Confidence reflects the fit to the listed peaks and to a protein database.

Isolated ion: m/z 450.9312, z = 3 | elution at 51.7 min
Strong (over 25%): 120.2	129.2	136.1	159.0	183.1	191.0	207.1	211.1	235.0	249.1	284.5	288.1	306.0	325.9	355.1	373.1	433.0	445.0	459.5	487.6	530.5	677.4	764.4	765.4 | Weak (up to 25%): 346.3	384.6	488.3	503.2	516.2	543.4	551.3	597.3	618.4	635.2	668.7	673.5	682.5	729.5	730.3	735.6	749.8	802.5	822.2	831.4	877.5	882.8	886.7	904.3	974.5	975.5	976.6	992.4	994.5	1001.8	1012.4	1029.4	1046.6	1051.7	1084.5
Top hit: ASFAPISFAIKAK [99%]
Mods: none
Elemental formula: C65H103N15O16
Calculated monoisotopic mass: 1349.7707 Da
Mass error: +0.8 ppm
Cleavages seen: 9 of 12
Observed mass: 1349.772 Da
Ion assignments: 346.3 is y3, 459.5 is y4, 530.5 is y5, 677.4 is y6, 764.4 is y7, 877.5 is y8, 974.5 is y9, 487.6 is y9++, 325.9 is y9+++, 597.3 is y11++, 159.0 is b2, 306.0 is b3, 503.2 is b10++, 129.2 is y1-H2O, 288.1 is b3-H2O, 445.0 is prec-H2O+++, 120.2 is imm(F), 765.4 is y7 13C

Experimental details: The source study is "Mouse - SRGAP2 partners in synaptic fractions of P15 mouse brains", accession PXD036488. This one is from Mus musculus. Sample conditions: strain: Swiss; material: brain synaptic membrane fraction; time: postnatal day 15; extract: co-immunoprecipitation, on-bead tryptic digest. Proteins were digested with trypsin. For these measurements the instrument was Orbitrap Fusion and fragmentation was done by HCD. The fragment scans are low resolution (about ±0.5 m/z).